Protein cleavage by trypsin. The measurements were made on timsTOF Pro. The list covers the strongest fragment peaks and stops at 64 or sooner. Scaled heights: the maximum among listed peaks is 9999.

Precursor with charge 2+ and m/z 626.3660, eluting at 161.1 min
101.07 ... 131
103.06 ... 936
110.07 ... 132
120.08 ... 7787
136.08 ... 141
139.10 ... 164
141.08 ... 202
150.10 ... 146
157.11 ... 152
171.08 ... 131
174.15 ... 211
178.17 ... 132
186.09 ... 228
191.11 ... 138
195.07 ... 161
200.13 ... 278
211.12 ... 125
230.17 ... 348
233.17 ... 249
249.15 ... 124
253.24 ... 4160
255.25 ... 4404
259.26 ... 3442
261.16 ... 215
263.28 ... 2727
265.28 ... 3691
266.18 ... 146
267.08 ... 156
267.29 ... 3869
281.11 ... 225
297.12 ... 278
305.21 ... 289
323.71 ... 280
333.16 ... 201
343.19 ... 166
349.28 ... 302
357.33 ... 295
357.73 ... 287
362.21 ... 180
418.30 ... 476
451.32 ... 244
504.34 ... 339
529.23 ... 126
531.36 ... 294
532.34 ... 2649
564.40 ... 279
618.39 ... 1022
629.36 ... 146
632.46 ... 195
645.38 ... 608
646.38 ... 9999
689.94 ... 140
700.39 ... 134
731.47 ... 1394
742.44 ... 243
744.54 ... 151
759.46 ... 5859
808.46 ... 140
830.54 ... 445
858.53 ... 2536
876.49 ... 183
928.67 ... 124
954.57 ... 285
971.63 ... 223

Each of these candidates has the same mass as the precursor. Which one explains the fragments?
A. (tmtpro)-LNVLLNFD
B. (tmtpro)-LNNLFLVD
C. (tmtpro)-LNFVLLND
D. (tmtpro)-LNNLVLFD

(tmtpro)-LNNLVLFD, listed as D.

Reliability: probable
What each peak is: Imm-F at 120.08; internal LF at 261.16; y2 at 281.11; whole tag at 305.21; b1 at 418.30; a2 at 504.34; b2 at 532.34; a3 at 618.39; b3-NH3 at 629.36; b3 at 646.38; b4-NH3 at 742.44; b4 at 759.46; a5 at 830.54; b5 at 858.53; b6 at 971.63